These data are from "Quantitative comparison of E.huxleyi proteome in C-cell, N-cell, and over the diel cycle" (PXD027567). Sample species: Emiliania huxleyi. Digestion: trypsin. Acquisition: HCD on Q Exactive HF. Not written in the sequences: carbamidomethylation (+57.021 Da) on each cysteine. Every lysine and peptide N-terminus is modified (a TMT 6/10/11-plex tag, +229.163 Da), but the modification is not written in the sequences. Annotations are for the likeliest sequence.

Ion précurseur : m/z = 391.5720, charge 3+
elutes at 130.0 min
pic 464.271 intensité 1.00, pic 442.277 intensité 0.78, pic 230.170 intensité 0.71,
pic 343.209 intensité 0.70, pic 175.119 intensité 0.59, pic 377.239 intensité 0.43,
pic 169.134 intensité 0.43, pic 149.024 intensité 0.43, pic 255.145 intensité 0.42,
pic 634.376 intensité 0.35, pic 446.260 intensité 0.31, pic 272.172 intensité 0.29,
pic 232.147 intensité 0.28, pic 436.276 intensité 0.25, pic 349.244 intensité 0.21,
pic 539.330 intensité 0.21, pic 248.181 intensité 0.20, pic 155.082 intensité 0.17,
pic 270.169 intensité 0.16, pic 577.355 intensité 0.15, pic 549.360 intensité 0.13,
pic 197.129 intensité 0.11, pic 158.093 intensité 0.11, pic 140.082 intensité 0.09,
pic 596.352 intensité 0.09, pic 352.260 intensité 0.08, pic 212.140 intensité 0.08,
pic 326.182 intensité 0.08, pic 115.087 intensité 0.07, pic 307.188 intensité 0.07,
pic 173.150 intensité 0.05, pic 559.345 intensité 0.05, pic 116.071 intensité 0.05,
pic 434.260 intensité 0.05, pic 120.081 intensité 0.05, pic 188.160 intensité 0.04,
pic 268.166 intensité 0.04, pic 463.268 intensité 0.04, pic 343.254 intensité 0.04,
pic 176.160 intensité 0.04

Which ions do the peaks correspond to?
- b2, 464.271
- y4, 442.277
- whole tag, 230.170
- y3, 343.209
- y1, 175.119
- b1, 377.239
- int. PV-CO, 169.134
- y2-NH3, 255.145
- b4, 634.376
- b2-H2O, 446.260
- y2, 272.172
- a2, 436.276
- a1, 349.244
- y5, 539.330
- int. GP, 155.082
- y5^2, 270.169
- b3, 577.355
- a3, 549.360
- int. PV, 197.129
- y1-NH3, 158.093
- y6, 596.352
- y3-NH3, 326.182
- b3-H2O, 559.345
- Imm-F, 120.081
- int. LGP, 268.166

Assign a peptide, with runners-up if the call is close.
FSLGPVAPR
Conf.: 99%

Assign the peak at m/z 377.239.
Identity of m/z 377.239: b1 - the first residue (F), charge 1+.